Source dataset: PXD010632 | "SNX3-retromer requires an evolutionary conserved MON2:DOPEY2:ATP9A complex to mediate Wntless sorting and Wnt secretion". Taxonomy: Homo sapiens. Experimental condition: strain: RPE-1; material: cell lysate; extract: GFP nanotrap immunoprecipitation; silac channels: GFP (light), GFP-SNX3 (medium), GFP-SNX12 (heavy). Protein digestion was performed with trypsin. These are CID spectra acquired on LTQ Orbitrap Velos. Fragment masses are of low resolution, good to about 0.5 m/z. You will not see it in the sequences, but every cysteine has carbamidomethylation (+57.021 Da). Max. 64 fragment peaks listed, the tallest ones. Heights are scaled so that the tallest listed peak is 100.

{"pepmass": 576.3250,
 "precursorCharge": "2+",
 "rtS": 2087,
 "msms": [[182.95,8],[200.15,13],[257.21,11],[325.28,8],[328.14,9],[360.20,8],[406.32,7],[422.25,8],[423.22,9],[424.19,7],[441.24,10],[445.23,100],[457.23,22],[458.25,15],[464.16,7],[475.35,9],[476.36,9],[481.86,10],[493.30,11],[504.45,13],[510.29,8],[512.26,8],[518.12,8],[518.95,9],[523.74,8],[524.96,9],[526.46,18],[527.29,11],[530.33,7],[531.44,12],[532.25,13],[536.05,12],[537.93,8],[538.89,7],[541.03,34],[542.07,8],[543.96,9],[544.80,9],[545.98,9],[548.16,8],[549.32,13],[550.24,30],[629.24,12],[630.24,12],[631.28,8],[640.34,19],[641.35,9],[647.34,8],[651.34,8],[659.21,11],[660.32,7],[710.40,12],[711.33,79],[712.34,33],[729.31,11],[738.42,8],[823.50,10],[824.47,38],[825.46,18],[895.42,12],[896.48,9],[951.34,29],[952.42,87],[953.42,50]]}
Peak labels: 422.25 y4 | 493.30 y5 | 640.34 y6 | 711.33 y7 | 824.47 y8 | 895.42 y9 | 952.42 y10 | 541.03 y11²⁺ | 200.15 b2 | 257.21 b3 | 328.14 b4 | 441.24 b5 | 512.26 b6 | 659.21 b7 | 182.95 b2-NH3 | 423.22 b5-H2O | 641.35 y6 isotope | 712.34 y7 isotope | 825.46 y8 isotope | 953.42 y10 isotope
Best candidate: AQGAIAM[Oxidation]ASIAK[Label:2H(4)]
Confidence: 99%
Could also be: nothing close
PTMs: oxidation on M7 and a SILAC label on K12; Elemental formula: C48H82[2H]4N14O16S; Calculated monoisotopic mass: 1150.6318 Da; Explained intensity: 46%; Bond coverage: 8 of 11; From protein: Proteasome adapter and scaffold protein ECM29 (ECPAS, Q5VYK3); Position in protein: 1545-1556; Protein's organism: Homo sapiens; Neutral mass: 1150.635 Da; Order not fixed by the main ion series: S9-K12